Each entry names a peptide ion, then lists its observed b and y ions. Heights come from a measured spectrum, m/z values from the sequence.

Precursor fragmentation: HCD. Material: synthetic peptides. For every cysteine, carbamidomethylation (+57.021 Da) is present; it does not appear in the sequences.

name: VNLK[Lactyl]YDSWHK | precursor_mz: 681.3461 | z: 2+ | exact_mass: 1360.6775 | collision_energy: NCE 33
m/z,intensità,assegnazione
835.373,100,y6
214.119,94,b2
1035.489,65,y7
284.172,42,y2
1148.573,41,y8
557.283,31,y4
672.310,27,y5
327.203,23,b3
147.113,14,y1
574.790,12,y8^2+
470.251,10,y3
518.248,10,y7^2+
1262.616,8,y9
631.812,7,y9^2+
527.319,6,b4
690.382,3,b5

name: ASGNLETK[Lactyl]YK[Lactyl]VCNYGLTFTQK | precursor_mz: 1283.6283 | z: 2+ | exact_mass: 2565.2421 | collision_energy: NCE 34
m/z,intensità,assegnazione
624.335,100,y5
794.441,89,y7
330.141,70,b4
523.287,61,y4
376.219,58,y3
957.504,41,y8
275.171,29,y2
147.113,18,y1

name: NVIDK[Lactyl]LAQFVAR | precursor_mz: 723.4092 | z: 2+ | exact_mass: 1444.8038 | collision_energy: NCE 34
m/z,intensità,assegnazione
1119.616,100,y9
691.389,87,y6
1232.700,81,y10
214.119,76,b2
804.473,62,y7
1004.589,49,y8
620.352,29,y5
175.119,24,y1
492.293,23,y4
246.156,21,y2
327.203,19,b3
345.224,11,y3
642.346,7,b5
442.230,5,b4
1101.594,4,b9
755.430,3,b6